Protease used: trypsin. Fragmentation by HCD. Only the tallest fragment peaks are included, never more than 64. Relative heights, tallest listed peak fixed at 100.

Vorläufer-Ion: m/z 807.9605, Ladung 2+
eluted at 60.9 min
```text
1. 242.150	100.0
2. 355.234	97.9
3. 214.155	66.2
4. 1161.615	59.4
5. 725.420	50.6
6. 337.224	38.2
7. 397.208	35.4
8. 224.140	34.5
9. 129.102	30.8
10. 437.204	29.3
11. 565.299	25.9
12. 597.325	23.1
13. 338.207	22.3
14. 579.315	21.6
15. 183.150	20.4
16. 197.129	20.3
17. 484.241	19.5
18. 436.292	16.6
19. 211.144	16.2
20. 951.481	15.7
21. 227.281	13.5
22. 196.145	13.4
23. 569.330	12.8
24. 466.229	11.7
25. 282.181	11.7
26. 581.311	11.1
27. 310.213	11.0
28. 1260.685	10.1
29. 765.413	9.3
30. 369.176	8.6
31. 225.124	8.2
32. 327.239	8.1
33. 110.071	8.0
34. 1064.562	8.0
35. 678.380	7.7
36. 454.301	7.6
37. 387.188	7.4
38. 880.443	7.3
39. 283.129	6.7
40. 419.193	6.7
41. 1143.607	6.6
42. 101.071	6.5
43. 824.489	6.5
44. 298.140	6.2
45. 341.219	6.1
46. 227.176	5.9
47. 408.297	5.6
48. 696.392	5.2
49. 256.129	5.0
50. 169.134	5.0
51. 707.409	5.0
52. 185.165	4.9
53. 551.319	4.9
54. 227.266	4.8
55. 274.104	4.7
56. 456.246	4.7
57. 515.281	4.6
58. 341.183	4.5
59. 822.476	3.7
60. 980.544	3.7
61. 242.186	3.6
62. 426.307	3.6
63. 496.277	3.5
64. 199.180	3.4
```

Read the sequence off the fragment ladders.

The precursor at m/z 807.9605 with charge 2+ has a neutral mass of 1613.906 Da.

With water plus a proton (19.018) as the starting point, the y ladder from the C-terminus reads:
y2 283.129: +264.111 = possibly T + Y (order not shown)
y4 437.204: +154.075 = possibly G + P (order not shown)
y5 565.299: +128.095 = K
y6 678.380: +113.081 = L/I
y7 765.413: +87.033 = S
y8 880.443: +115.030 = D
y9 951.481: +71.038 = A
y10 1064.562: +113.081 = L/I
y11 1161.615: +97.053 = P
y12 1260.685: +99.070 = V
Difference between MH+ and the last y ion: 354.23 = residues left unassigned

b ions in order from the N-terminus, measured from a proton (1.007):
b2 242.150: +241.143 = possibly L/I + Q (order not shown)
b3 355.234: +113.084 = L/I
b4 454.301: +99.067 = V

Together the steps give <241.143>LVPLADSLK<154.075><264.111>, with each open stretch written as its mass. Each L may be isoleucine.

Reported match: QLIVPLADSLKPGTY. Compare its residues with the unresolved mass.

Gap 241.143 -> QL (241.143)
Gap 154.075 -> PG (154.074)
Gap 264.111 -> TY (264.111)
The peptide's calculated mass is 1613.903 Da.

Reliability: almost certain, 99%
Peak labels:
101.07  a1
169.13  internal VP-CO
183.15  internal PL-CO
197.13  internal VP
199.18  internal LI-CO
211.14  internal PL
214.16  a2
224.14  b2-H2O
225.12  b2-NH3
227.18  internal LI
242.15  b2
242.19  internal LK
256.13  internal PGT
274.10  internal ADS
282.18  internal PLA
283.13  y2
310.21  internal IVP
327.24  a3
337.22  b3-H2O
338.21  b3-NH3
355.23  b3
387.19  internal LADS
397.21  internal PLAD
419.19  y4-H2O
426.31  a4
436.29  b4-H2O
437.20  y4
454.30  b4
484.24  internal PLADS
565.30  y5
581.31  y11²⁺
597.33  internal PLADSL
678.38  y6
765.41  y7
880.44  y8
951.48  y9
1064.56  y10
1143.61  y11-H2O
1161.62  y11
1260.69  y12